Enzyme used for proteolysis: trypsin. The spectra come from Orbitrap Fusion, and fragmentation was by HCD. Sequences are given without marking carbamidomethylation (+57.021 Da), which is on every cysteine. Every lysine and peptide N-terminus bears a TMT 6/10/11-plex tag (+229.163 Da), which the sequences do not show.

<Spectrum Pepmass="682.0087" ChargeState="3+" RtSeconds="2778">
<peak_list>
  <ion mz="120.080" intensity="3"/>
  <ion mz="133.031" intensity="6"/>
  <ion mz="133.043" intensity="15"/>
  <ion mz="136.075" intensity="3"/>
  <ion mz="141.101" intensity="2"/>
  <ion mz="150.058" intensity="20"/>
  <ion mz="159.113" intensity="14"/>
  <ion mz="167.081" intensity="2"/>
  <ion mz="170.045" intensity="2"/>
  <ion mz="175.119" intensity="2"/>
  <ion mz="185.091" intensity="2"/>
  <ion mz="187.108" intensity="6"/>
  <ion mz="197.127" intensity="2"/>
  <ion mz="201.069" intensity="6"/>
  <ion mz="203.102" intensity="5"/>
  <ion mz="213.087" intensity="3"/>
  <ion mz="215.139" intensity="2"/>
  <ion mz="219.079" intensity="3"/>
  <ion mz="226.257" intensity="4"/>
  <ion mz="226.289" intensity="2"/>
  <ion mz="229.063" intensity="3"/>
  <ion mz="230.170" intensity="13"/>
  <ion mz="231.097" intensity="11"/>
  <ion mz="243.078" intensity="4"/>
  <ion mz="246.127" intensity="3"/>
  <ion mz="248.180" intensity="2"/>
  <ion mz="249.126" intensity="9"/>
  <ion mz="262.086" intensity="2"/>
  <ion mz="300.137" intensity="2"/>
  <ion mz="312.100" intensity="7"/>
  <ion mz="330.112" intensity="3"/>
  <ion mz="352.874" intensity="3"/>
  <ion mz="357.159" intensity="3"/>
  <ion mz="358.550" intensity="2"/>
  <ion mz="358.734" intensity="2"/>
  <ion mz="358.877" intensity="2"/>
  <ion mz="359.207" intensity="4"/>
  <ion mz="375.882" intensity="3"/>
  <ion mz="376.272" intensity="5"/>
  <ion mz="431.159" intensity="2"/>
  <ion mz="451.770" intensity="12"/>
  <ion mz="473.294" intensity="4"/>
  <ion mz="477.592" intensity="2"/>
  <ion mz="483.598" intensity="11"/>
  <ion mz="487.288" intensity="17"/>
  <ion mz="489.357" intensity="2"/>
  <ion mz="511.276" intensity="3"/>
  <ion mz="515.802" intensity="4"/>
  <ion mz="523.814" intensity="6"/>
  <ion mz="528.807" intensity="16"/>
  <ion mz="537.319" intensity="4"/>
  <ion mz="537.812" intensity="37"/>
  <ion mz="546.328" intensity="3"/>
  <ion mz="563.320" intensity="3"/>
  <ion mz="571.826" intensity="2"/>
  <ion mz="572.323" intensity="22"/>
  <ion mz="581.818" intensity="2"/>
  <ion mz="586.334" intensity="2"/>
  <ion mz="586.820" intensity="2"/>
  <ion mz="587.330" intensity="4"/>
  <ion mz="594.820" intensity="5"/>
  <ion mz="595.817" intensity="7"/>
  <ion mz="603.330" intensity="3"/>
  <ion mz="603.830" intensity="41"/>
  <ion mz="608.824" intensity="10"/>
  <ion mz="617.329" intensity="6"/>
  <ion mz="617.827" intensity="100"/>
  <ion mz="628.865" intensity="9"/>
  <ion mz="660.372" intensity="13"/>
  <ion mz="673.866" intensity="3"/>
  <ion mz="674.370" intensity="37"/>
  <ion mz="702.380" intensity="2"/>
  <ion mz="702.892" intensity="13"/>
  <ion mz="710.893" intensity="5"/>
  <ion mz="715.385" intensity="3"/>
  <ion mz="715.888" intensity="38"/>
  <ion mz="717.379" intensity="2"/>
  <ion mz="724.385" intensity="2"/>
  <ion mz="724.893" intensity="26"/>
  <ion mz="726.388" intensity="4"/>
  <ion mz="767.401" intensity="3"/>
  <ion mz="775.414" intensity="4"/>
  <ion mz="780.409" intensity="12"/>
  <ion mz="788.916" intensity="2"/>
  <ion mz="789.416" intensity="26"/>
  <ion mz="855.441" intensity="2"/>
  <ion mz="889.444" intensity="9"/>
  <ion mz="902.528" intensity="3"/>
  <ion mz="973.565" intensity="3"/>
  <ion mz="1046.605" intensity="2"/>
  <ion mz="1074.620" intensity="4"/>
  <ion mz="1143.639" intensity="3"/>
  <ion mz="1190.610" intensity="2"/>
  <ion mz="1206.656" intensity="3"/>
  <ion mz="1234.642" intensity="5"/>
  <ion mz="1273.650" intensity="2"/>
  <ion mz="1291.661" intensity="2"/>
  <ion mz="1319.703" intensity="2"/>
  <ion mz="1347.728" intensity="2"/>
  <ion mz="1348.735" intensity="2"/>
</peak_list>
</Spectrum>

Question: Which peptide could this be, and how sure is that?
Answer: EKGEATCITEMSVM
P(correct): 99%
Alternative assignments: none close

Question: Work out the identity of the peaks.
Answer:
mz,ion
617.827,b7(2+)
715.888,b9-H2O(2+)
537.812,b6(2+)
674.370,b8(2+)
789.416,b10(2+)
724.893,b9(2+)
150.058,y1
487.288,b5(2+)
528.807,b6-H2O(2+)
133.043,immonium C(cam)
159.113,int SV-CO
230.170,whole tag
780.409,b10-H2O(2+)
451.770,b4(2+)
231.097,int TE
608.824,b7-H2O(2+)
889.444,b12-H2O(2+)
249.126,y2
187.108,int SV
201.069,int MS-H2O
203.102,int TE-CO
1234.642,b7
1074.620,b6
359.207,b1
902.528,b4
213.087,int TE-H2O
1206.656,a7
219.079,int MS
973.565,b5
197.127,int IT-H2O
1348.735,b8 13C
358.734,b2(2+)
262.086,int TC
1347.728,b8
215.139,int IT

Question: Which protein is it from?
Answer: Small ribosomal subunit protein mS37 (CHCHD1, Q96BP2), residues 39 to 52.